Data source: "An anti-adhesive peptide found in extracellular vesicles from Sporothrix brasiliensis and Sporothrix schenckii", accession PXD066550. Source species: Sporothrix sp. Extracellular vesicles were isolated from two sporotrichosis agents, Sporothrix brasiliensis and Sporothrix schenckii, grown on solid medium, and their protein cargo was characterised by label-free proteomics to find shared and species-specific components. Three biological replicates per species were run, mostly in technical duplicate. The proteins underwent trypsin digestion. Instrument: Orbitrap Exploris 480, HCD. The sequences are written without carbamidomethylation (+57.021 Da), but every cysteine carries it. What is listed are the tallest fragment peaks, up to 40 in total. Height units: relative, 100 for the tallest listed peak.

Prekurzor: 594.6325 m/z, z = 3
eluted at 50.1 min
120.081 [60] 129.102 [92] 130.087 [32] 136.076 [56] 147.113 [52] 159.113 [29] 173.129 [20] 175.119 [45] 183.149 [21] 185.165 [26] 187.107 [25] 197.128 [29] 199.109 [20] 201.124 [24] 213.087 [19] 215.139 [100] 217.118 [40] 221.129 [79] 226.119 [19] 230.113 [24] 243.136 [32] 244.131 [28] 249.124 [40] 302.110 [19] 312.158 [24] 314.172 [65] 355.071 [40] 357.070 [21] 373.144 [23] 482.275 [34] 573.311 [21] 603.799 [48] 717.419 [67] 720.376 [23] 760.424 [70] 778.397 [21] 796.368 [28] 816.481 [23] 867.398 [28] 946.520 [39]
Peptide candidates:
#1 TFLVDPNKAQESNYR: 90%
Modifications: none; Calculated mass: 1780.8744 Da; Mass error: +0.7 ppm; Cleavages seen: 5 of 14; Measured neutral mass: 1780.876 Da; Order taken from the database: T1-F2, L3-D5, P6-K8, Q10-Y14
Matched peaks:
120.081 [60](imm. F) 129.102 [92](?) 130.087 [32](?) 136.076 [56](imm. Y) 147.113 [52](?) 159.113 [29](?) 173.129 [20](?) 175.119 [45](y(1)) 183.149 [21](?) 185.165 [26](?) 187.107 [25](?) 197.128 [29](?) 199.109 [20](?) 201.124 [24](?) 213.087 [19](?) 215.139 [100](?) 217.118 [40](?) 221.129 [79](a(2)) 226.119 [19](?) 230.113 [24](?) 243.136 [32](?) 244.131 [28](?) 249.124 [40](b(2)) 302.110 [19](?) 312.158 [24](int. VDP) 314.172 [65](?) 355.071 [40](?) 357.070 [21](?) 373.144 [23](?) 482.275 [34](?) 573.311 [21](?) 603.799 [48](y(10) 2+) 717.419 [67](?) 720.376 [23](?) 760.424 [70](?) 778.397 [21](?) 796.368 [28](y(6)) 816.481 [23](?) 867.398 [28](y(7)) 946.520 [39](?)